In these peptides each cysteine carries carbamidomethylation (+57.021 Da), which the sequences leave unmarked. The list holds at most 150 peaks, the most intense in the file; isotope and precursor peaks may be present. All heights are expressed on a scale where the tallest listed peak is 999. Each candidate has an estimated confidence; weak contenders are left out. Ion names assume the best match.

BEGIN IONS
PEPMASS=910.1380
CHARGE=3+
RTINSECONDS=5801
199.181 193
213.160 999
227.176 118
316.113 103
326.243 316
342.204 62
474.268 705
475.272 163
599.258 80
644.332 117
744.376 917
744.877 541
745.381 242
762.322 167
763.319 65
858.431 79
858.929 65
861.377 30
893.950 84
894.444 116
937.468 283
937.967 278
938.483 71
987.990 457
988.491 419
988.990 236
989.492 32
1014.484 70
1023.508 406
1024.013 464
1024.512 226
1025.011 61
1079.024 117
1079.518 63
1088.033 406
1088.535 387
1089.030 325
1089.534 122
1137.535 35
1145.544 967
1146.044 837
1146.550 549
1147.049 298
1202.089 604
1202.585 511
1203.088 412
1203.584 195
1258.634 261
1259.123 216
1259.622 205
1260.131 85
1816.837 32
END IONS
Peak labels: 199.181 internal-LL-CO, 213.160 b2, 227.176 internal-LL, 316.113 internal-DEA, 326.243 b3, 342.204 internal-LLD, 474.268 y4, 475.272 y4 iso1, 644.332 y11^2, 744.376 y13^2, 744.877 y13^2 iso1, 745.381 y13^2 iso2, 858.431 y15^2, 858.929 y15^2 iso1, 893.950 y16^2, 894.444 y16^2 iso1, 937.468 y17^2, 937.967 y17^2 iso1, 987.990 y18^2, 988.491 y18^2 iso1, 988.990 y18^2 iso2, 989.492 y18^2 iso3, 1023.508 y19^2, 1024.013 y19^2 iso1, 1024.512 y19^2 iso2, 1025.011 y19^2 iso3, 1079.024 y20-H2O^2, 1079.518 y20-H2O^2 iso1, 1088.033 y20^2, 1088.535 y20^2 iso1, 1089.030 y20^2 iso2, 1089.534 y20^2 iso3, 1145.544 y21^2, 1146.044 y21^2 iso1, 1146.550 y21^2 iso2, 1147.049 y21^2 iso3, 1202.089 y22^2, 1202.585 y22^2 iso1, 1203.088 y22^2 iso2, 1203.584 y22^2 iso3, 1258.634 y23^2
ID: VLLLDEATSALDAESERVVQDALDR
Assignment confidence: 99%
Modifications: none | Elemental formula: C115H194N32O44 | Theoretical neutral mass: 2727.3927 Da | Intensity explained: 93% | Backbone bonds with an ion: 12 of 24

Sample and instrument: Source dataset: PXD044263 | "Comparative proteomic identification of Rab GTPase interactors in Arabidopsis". The biological source of the sample is Arabidopsis thaliana. Experimental condition: strain: Col-0; material: roots; treatment: naphthyl acetic acid; dose: 5 µM; time: 3 days after treatment (17 days growth); medium: 0.3x Murashige and Skoog, 1% sucrose, liquid; extract: anti-GFP co-immunoprecipitation of crosslinked microsomes. The peptides come from proteins digested with trypsin. Run on Q Exactive.